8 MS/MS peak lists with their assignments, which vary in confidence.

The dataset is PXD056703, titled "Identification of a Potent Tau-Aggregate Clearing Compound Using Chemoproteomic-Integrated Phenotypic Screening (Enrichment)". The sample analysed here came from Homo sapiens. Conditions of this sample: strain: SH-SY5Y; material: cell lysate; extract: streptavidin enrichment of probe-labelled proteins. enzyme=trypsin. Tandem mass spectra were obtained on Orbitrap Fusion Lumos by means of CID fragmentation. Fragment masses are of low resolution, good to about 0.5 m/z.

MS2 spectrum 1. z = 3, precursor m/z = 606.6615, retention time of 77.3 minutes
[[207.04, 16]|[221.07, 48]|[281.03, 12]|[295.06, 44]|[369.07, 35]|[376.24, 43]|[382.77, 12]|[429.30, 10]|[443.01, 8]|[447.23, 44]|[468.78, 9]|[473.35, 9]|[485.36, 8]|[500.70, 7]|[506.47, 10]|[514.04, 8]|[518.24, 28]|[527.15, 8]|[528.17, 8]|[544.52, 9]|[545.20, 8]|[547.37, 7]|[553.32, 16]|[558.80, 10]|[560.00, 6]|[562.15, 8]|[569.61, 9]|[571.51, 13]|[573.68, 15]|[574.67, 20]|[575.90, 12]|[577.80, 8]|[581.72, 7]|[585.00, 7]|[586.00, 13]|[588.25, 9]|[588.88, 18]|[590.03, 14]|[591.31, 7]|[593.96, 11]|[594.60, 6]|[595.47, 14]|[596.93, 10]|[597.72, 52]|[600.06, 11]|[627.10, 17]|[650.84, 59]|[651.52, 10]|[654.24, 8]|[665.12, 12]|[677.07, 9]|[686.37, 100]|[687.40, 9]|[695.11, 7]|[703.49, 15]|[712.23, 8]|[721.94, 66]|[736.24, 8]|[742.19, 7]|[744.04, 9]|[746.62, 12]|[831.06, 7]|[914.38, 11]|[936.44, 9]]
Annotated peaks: {"y(1)": 376.24, "y(2)-H2O": 429.30, "y(2)": 447.23, "y(3)": 518.24, "y(9)++": 573.68, "b(12)++": 650.84, "b(6)-H2O": 654.24, "b(13)++": 686.37, "b(14)++": 721.94, "y(5)": 746.62, "b(8)": 914.38}
ID: LAETQEEISAEVAAK(tmt) (good)

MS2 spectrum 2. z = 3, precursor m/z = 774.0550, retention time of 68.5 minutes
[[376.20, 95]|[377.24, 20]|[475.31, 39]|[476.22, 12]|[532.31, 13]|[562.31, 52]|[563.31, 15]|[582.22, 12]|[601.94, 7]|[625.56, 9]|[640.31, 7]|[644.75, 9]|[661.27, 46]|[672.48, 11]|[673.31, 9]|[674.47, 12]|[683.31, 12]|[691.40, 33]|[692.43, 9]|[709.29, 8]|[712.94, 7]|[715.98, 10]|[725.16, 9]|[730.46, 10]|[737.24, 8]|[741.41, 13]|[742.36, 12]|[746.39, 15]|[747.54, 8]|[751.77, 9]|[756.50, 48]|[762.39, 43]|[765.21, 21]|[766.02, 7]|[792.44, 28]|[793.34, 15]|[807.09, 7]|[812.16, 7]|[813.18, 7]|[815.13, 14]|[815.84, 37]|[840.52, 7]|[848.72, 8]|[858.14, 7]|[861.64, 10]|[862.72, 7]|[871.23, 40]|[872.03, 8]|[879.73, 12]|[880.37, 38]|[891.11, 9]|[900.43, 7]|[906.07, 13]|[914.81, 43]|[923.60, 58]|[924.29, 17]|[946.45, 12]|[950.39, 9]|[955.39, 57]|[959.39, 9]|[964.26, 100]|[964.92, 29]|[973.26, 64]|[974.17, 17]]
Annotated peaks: {"y(1)": 376.20, "y(1) M+1": 377.24, "y(2)": 475.31, "y(2) M+1": 476.22, "y(3)": 562.31, "y(3) M+1": 563.31, "b(10)++": 582.22, "b(12)++": 683.31, "y(4)": 691.40, "y(4) M+1": 692.43, "y(5)": 792.44, "y(5) M+1": 793.34, "b(14)++": 815.84, "b(15)++": 880.37, "b(16)++": 923.60, "b(8)": 950.39, "y(6)": 955.39, "b(17)++": 973.26}
ID: LLEAHEEQNVDSYTESVK(tmt) (firm)

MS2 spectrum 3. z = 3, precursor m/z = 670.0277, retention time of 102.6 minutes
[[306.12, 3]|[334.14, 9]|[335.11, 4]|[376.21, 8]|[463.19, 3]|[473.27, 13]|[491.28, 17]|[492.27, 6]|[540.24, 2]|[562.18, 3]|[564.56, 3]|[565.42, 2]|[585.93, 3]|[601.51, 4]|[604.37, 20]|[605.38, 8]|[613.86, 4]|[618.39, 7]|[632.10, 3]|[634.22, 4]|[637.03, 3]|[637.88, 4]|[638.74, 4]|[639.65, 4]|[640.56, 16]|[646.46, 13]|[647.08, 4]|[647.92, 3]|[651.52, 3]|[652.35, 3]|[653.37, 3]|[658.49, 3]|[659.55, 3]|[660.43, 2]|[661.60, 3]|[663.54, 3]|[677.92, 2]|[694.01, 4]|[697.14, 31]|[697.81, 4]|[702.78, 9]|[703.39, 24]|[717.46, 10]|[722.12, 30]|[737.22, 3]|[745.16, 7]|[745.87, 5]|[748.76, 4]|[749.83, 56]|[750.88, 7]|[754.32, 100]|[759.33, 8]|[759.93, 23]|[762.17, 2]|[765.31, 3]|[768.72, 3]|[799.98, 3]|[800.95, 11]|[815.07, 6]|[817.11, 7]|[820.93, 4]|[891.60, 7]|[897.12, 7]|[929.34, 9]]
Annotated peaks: {"y(1)": 376.21, "y(2)-H2O": 473.27, "y(2) or b(6)++": 491.28, "y(3)": 604.37, "y(3) M+1": 605.38, "b(8)++": 646.46, "b(9)++": 702.78, "y(4)": 717.46, "b(10)++": 759.33, "b(4)": 765.31}
ID: EK(tmt)YDTDFYILDK(tmt) (firm)

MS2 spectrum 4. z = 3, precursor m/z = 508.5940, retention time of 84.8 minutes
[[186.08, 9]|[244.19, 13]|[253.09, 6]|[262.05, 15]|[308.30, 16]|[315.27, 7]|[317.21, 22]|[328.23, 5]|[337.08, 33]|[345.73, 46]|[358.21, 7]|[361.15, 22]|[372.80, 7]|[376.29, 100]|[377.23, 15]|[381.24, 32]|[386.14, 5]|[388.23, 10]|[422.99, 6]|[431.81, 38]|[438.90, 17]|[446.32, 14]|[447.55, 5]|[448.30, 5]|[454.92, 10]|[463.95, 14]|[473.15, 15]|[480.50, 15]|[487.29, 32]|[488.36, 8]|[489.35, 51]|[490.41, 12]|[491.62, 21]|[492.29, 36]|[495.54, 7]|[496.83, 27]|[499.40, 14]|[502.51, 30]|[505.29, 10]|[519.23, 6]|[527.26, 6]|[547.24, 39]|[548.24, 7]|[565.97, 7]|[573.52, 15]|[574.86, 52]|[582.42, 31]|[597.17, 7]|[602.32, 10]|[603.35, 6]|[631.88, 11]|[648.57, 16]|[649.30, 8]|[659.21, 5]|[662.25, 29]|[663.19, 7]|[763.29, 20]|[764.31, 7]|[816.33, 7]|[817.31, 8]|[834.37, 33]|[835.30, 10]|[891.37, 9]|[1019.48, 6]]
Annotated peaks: {"y(2)++": 253.09, "b(2)": 262.05, "y(3)++": 317.21, "y(4)++": 345.73, "y(1)-H2O": 358.21, "b(3)": 361.15, "y(1)": 376.29, "y(1) M+1": 377.23, "y(5)++": 381.24, "y(6)++": 431.81, "b(8)++": 446.32, "y(2)-H2O": 487.29, "y(2)-H2O M+1": 488.36, "y(7)++": 489.35, "y(2)": 505.29, "a(4)": 519.23, "b(4)": 547.24, "b(4) M+1": 548.24, "b(10)++": 574.86, "y(8)++": 582.42, "y(9)++": 631.88, "b(5)": 662.25, "b(5) M+1": 663.19, "b(6)": 763.29, "b(6) M+1": 764.31, "b(7)-H2O": 816.33, "b(7)-NH3": 817.31, "b(7)": 834.37, "b(7) M+1": 835.30, "b(8)": 891.37, "b(9)": 1019.48}
ID: FNVWDTAGQEK(tmt) (firm)

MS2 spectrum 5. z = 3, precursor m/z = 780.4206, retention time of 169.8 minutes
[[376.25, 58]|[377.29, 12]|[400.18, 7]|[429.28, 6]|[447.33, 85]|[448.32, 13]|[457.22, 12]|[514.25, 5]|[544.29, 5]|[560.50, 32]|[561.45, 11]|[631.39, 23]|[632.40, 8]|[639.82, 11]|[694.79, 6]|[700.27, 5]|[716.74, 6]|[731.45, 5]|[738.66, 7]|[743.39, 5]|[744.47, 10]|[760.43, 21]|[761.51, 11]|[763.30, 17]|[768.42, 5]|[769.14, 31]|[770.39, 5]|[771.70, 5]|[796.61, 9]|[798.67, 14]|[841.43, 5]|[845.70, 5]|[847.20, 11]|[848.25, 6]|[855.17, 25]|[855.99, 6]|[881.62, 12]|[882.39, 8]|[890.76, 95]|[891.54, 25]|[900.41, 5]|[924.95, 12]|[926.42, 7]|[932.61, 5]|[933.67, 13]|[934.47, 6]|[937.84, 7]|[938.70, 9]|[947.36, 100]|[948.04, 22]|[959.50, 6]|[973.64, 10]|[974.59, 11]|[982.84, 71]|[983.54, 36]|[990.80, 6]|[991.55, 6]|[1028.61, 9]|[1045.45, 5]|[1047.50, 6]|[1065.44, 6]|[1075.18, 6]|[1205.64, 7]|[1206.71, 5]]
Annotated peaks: {"y(1)": 376.25, "y(1) M+1": 377.29, "y(2)-H2O": 429.28, "y(2)": 447.33, "y(2) M+1": 448.32, "b(5)": 514.25, "y(3)": 560.50, "y(3) M+1": 561.45, "y(4)": 631.39, "y(4) M+1": 632.40, "b(7)-NH3": 743.39, "y(5)": 744.47, "b(7)": 760.43, "b(7) M+1": 761.51, "b(16)++": 798.67, "b(17)++": 855.17, "b(18)-H2O++": 881.62, "b(18)++": 890.76, "b(19)++": 947.36, "b(20)-H2O++": 973.64, "b(20)++": 982.84, "b(10)-H2O": 1047.50, "b(10)": 1065.44, "b(12)-H2O": 1205.64, "b(12)-H2O M+1": 1206.71}
ID: NAVTQFVSSMSASADVLALAK(tmt) (firm)

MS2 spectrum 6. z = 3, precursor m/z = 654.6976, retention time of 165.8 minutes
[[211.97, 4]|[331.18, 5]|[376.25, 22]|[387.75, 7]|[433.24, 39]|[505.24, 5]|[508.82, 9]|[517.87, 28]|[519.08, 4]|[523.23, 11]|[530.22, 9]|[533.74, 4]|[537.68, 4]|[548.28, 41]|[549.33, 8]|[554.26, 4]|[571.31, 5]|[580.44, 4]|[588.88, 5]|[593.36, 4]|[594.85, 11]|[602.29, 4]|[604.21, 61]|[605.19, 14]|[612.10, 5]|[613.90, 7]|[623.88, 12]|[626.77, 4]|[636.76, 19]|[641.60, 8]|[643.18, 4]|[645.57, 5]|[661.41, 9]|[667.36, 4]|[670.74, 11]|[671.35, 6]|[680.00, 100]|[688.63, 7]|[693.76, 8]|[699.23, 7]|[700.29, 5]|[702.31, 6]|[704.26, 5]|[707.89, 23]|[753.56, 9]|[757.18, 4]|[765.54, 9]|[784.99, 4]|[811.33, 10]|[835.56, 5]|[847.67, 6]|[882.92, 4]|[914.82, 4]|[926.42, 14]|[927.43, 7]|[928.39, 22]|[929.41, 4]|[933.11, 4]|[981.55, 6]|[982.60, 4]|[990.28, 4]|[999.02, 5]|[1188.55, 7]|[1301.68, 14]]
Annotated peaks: {"y(4)++": 331.18, "y(1)": 376.25, "y(5)++": 387.75, "y(2)": 433.24, "y(7)-H2O++": 508.82, "y(7)++": 517.87, "y(3)-H2O": 530.22, "y(3)": 548.28, "y(3) M+1": 549.33, "b(10)++": 594.85, "b(5)": 604.21, "b(5) M+1": 605.19, "y(4)": 661.41, "y(10)++": 680.00, "b(12)++": 707.89, "y(11)++": 753.56, "b(13)++": 765.54, "b(14)-H2O++": 784.99, "y(12)++": 811.33, "b(8)": 928.39, "b(8) M+1": 929.41, "b(10)": 1188.55, "b(11)": 1301.68}
ID: LDLDFPNLPYLLDGK(tmt) (firm)

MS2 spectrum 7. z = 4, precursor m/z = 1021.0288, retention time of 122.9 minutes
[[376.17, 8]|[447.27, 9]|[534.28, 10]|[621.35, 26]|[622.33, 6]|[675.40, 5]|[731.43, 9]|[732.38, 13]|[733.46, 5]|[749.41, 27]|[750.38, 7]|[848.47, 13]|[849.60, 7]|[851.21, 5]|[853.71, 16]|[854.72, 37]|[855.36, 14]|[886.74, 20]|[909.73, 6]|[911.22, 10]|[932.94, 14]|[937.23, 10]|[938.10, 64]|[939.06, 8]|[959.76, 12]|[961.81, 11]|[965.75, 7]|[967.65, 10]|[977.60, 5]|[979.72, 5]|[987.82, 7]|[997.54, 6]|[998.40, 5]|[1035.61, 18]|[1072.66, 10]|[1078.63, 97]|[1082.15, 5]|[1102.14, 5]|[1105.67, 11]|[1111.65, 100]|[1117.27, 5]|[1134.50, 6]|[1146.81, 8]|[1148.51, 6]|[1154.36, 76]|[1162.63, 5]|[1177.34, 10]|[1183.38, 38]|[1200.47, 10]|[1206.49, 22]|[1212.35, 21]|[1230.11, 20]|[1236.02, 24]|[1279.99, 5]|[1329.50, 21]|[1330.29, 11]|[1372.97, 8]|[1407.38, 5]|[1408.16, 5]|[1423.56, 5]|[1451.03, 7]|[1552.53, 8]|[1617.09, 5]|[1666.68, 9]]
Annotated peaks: {"y(1)": 376.17, "y(2)": 447.27, "y(3)": 534.28, "y(4)": 621.35, "y(4) M+1": 622.33, "b(7)++": 675.40, "y(5)-H2O": 731.43, "y(5)-NH3": 732.38, "y(5)-NH3 M+1": 733.46, "y(5)": 749.41, "y(5) M+1": 750.38, "y(6)": 848.47, "y(6) M+1": 849.60, "b(17)+++": 853.71, "b(10)++": 854.72, "b(18)+++ or y(15)-NH3++": 886.74, "b(11)++ or y(23)+++": 911.22, "y(16)++ or y(24)-H2O+++": 959.76, "b(12)++": 961.81, "y(24)+++": 965.75, "y(7)": 977.60, "b(24)+++": 1078.63, "b(14)++": 1082.15, "y(8)": 1105.67, "b(25)+++": 1111.65, "b(15)++": 1146.81, "b(26)+++": 1154.36, "y(9)": 1162.63, "b(27)+++": 1183.38, "b(17)++": 1279.99, "b(18)++": 1329.50, "b(19)++": 1372.97, "b(20)-H2O++": 1407.38, "y(12)": 1423.56, "b(23)++": 1552.53, "b(24)++": 1617.09, "b(25)++": 1666.68}
ID: (tmt)-K(tmt)DIENQYETQITQIEHEVSSSGQEVQSSAK(tmt) via the M+1 peak (fair) / (tmt)-K(tmt)DIEN(deam)QYETQITQIEHEVSSSGQEVQSSAK(tmt) (speculative)

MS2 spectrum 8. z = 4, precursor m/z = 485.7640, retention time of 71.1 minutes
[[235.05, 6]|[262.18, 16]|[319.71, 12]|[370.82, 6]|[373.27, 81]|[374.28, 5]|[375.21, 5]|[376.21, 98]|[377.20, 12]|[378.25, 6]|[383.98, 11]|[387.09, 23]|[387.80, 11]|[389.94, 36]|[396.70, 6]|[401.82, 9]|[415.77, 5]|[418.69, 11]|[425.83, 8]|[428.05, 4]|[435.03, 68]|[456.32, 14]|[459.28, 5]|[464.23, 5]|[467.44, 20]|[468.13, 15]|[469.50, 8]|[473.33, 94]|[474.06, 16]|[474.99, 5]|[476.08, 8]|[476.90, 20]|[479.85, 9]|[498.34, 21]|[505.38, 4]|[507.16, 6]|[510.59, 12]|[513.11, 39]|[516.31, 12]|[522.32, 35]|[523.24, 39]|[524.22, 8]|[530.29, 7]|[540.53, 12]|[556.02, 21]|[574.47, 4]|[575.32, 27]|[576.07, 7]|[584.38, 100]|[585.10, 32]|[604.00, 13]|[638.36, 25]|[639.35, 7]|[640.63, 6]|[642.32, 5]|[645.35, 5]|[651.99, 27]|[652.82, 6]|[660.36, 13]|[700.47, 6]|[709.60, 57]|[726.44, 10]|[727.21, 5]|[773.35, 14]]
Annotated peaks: {"y(2)++": 262.18, "y(3)++": 319.71, "y(1)": 376.21, "y(1) M+1": 377.20, "b(6)++": 387.09, "y(6)+++": 389.94, "b(7)++": 415.77, "b(9)+++": 435.03, "b(8)++": 473.33, "y(4)++": 498.34, "y(2)-H2O": 505.38, "b(11)+++": 522.32, "y(2)": 523.24, "y(2) M+1": 524.22, "y(5)++": 556.02, "y(6)++": 584.38, "y(3)": 638.36, "y(3) M+1": 639.35, "b(5)-H2O": 642.32, "b(9)++": 651.99, "b(5)": 660.36, "b(10)++": 709.60, "b(6)": 773.35}
ID: MLHDYIGDK(tmt)DFK(tmt) (firm)